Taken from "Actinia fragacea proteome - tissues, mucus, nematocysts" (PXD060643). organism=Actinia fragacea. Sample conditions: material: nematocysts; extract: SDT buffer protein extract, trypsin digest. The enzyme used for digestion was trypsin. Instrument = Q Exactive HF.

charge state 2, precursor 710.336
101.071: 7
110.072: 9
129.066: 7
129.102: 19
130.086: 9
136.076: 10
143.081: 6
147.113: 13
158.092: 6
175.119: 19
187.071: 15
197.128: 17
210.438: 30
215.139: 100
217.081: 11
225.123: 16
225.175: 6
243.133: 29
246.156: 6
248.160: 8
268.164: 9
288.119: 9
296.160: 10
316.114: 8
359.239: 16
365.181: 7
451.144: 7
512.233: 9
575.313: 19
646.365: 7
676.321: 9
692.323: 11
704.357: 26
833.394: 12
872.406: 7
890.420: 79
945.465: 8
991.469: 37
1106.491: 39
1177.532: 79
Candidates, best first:
1. EIADTGEETDLAR - high
PTMs: none; Matched intensity: 73%; Bond coverage: 10 of 12; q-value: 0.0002; Source protein: Disco-interacting protein 2-like (LOC116290062, A0A6P8HBB4)
Matched peaks: a2 at 215.139, y8 at 890.420, y11 at 1177.532, y10 at 1106.491, y9 at 991.469, b2 at 243.133, y6 at 704.357, y5 at 575.313, y1 at 175.119, y3 at 359.239, b2-H2O at 225.123, AD internal at 187.071, y7 at 833.394, DT internal at 217.081, b3-H2O at 296.160, ADT internal at 288.119, b5-H2O at 512.233, GEE internal at 316.114, y8-H2O at 872.406, y1-NH3 at 158.092, y2 at 246.156